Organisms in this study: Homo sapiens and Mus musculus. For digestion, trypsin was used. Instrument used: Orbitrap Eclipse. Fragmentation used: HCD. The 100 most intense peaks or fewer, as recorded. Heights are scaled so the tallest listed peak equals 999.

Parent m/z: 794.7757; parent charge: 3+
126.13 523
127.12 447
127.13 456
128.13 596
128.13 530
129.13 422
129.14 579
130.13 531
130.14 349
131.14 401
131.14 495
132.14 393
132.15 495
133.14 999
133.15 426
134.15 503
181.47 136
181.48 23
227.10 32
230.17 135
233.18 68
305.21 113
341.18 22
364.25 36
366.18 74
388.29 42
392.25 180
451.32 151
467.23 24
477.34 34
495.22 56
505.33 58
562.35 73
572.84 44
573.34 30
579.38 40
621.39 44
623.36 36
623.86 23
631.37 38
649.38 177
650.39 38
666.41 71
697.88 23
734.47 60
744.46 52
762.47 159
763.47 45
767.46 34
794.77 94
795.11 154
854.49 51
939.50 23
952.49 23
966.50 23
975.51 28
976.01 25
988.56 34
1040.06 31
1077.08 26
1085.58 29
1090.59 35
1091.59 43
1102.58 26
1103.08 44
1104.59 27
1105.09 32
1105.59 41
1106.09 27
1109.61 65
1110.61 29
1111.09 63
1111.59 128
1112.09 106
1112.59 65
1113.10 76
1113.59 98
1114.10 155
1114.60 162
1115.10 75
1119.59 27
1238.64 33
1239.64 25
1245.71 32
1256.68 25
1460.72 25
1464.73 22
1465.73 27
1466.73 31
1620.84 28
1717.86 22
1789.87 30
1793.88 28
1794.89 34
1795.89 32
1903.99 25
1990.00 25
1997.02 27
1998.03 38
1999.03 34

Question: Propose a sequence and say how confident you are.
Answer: [TMTpro]-SIGSLPEREPSASTSQK[TMTpro] (99%)

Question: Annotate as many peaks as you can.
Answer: 126.13 -> reporter; 127.12 -> reporter; 127.13 -> reporter; 128.13 -> reporter; 128.13 -> reporter; 129.13 -> reporter; 129.14 -> reporter; 130.13 -> reporter; 130.14 -> reporter; 131.14 -> reporter; 131.14 -> reporter; 132.14 -> reporter; 132.15 -> reporter; 133.14 -> reporter; 133.15 -> reporter; 134.15 -> reporter; 305.21 -> cleaved tag; 364.25 -> a1; 392.25 -> b1; 451.32 -> y1; 477.34 -> a2; 505.33 -> b2; 562.35 -> b3; 572.84 -> b8(2+); 573.34 -> b8(2+) iso1; 579.38 -> y2; 621.39 -> a4; 631.37 -> b4-H2O; 649.38 -> b4; 650.39 -> b4 iso1; 666.41 -> y3; 697.88 -> y10(2+); 734.47 -> a5; 744.46 -> b5-H2O; 762.47 -> b5; 763.47 -> b5 iso1; 767.46 -> y4; 794.77 -> p(3+); 795.11 -> p(3+) iso1; 854.49 -> y5; 939.50 -> y15(2+); 966.50 -> b16(2+); 988.56 -> b7; 1091.59 -> y8-H2O; 1109.61 -> y8; 1110.61 -> y8 iso1; 1256.68 -> b9-NH3; 1620.84 -> y12

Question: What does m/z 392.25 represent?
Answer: The ion b1 gives the peak at m/z 392.25; it corresponds to the first residue (S), charge 1+.

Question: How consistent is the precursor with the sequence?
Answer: Theoretical m/z 794.7755; mass error +0.2 ppm.

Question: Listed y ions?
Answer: y1, y2, y3, y4, y5, y8, y10, y12 and y15.

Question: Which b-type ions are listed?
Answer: b1, b2, b3, b4, b5, b7, b8 and b16.